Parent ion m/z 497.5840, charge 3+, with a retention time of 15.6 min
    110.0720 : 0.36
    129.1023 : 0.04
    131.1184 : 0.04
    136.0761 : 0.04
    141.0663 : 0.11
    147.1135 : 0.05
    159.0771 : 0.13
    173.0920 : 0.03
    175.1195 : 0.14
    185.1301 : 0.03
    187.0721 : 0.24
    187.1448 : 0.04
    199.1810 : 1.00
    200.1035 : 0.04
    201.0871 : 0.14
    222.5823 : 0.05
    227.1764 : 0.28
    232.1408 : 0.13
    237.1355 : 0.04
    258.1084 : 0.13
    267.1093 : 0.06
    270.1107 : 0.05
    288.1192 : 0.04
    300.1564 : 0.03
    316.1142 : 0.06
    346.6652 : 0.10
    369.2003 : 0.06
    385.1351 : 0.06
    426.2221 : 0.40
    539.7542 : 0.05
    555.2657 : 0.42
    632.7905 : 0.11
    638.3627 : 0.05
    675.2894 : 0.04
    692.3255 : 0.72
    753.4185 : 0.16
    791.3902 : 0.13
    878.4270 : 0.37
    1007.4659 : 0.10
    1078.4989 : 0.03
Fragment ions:
m/z 175.1195: y1 +R
m/z 232.1408: y2 +G
m/z 369.2003: y3 +H
m/z 426.2221: y4 +G
m/z 555.2657: y5 +E
m/z 692.3255: y6 +H
m/z 346.6652: y6^2
m/z 791.3902: y7 +V
m/z 878.4270: y8 +S
m/z 1007.4659: y9 +E
m/z 1078.4989: y10 +A
m/z 539.7542: y10^2
m/z 632.7905: y12^2 +AD
m/z 227.1764: b2 +LL
m/z 675.2894: y6-17
m/z 199.1810: a2
m/z 159.0771: int(AD-28)
m/z 173.0920: int(AE-28)
m/z 185.1301: int(LA)
m/z 187.0721: int(AD)
m/z 201.0871: int(AE)
m/z 237.1355: int(VH)
m/z 258.1084: int(ADA)
m/z 267.1093: int(HE)
m/z 270.1107: int(AES-18)
m/z 288.1192: int(AES)
m/z 300.1564: int(LAD)
m/z 316.1142: int(DAE)
m/z 110.0720: immonium H
Best candidate: LLADAESVHEGHGR
Match probability: 99%
Other candidates: none close
PTMs: none
Molecular formula: C62H99N21O22
Theoretical neutral mass: 1489.7274 Da
Precursor error: +1.9 ppm
Share of listed intensity explained: 89%
Taxon: Sordaria macrospora
Order not shown by the fragments: A3-D4

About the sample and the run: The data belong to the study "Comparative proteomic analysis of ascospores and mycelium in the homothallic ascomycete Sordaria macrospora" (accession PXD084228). The sample is from Sordaria macrospora. Proteins were proteolysed with trypsin. Mass spectrometer Q Exactive HF, fragmentation HCD.